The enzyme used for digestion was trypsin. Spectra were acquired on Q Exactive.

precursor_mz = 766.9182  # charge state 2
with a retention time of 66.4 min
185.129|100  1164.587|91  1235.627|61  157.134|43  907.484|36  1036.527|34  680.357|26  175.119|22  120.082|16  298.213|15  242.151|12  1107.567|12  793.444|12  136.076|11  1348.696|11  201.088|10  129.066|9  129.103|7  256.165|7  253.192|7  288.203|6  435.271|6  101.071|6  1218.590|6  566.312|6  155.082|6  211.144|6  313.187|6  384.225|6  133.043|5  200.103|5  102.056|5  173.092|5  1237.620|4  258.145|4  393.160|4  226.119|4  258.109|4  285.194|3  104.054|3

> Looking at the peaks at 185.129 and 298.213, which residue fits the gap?
A difference of 113.084 is observed; it matches leucine or isoleucine (L/I), residue mass 113.084.

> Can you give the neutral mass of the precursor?
Computed: 1531.822 Da. Method: (m/z − 1.00728) × 2.

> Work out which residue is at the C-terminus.
It is arginine (R).

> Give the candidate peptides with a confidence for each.
IALAGAENINMFLR
Conf.: 0.99
Not ruled out: -

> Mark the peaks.
ion	m/z
y1	175.12
y2	288.20
y3	435.27
y4	566.31
y5	680.36
y6	793.44
y7	907.48
y8	1036.53
y9	1107.57
y10	1164.59
y11	1235.63
y12	1348.70
b2	185.13
b3	298.21
y11-NH3	1218.59
a2	157.13
internal AG-CO	101.07
internal AG	129.07
internal AE-CO	173.09
internal AGA	200.10
internal AE	201.09
internal LAG	242.15
internal ALA	256.17
internal GAE	258.11
internal ALAG	313.19
internal NMF	393.16
imm. E	102.06
imm. M	104.05
imm. F	120.08